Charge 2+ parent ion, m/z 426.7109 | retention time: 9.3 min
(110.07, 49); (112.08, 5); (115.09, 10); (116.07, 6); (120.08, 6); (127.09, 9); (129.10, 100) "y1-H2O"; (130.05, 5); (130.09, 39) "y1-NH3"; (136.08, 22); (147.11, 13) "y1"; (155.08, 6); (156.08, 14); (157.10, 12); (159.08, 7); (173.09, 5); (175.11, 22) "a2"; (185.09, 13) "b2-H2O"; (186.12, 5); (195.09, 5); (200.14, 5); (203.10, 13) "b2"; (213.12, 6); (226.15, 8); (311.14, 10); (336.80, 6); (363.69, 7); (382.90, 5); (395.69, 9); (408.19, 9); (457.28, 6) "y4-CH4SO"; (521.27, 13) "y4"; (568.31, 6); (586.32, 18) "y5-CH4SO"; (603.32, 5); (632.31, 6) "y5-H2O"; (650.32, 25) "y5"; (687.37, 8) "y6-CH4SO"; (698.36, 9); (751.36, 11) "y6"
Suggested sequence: TTENM[Oxidation]LK
Reliability: firm
Also possible: -
Theoretical neutral mass: 851.4059 Da | Matched intensity: 54%

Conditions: The protease used was trypsin. MS instrument: Q Exactive | fragmentation: HCD.